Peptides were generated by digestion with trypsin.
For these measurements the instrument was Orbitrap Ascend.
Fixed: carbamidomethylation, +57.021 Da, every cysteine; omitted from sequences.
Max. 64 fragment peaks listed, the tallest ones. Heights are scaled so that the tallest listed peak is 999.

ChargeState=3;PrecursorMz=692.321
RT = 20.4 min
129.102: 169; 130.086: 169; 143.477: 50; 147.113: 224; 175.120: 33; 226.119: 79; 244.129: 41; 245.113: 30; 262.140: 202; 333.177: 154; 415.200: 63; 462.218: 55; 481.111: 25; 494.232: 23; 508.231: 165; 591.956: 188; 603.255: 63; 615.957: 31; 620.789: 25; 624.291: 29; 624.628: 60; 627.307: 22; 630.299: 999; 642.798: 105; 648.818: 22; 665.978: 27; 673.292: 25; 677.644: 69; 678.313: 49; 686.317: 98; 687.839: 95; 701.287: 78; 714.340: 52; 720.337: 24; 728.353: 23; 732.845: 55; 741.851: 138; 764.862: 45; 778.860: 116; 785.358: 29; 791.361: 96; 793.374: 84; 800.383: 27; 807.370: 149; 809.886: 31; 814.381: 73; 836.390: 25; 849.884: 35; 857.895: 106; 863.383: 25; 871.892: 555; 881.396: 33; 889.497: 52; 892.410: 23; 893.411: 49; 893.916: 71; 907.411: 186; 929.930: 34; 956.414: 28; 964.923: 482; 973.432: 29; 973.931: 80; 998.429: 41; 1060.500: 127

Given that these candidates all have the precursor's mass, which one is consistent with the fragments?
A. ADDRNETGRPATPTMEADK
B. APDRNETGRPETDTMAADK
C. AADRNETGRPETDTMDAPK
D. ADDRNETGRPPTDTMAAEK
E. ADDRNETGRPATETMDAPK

A. Counting the matched b and y ions gives 16 for A, 7 for B, 2 for C, 6 for D and 9 for E.

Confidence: 0.99
Assignments: 129.102 is y1-H2O+; 130.086 is y1-NH3+; 147.113 is y1+; 244.129 is y2-H2O+; 245.113 is y2-NH3+; 262.140 is y2+; 333.177 is y3+; 462.218 is y4+; 508.231 is b9++; 591.956 is y16+++; 630.299 is y17+++; 642.798 is b12++; 673.292 is a6+; 686.317 is prec-H2O+++; 687.839 is y13++; 701.287 is b6+; 732.845 is b14-H2O++; 741.851 is b14++; 791.361 is y7+; 800.383 is y15-H2O++; 807.370 is b15++; 863.383 is b16-NH3++; 871.892 is b16++; 892.410 is y8+; 907.411 is b17++; 956.414 is b18-NH3++; 964.923 is b18++; 998.429 is b9-NH3+; 1060.500 is y10+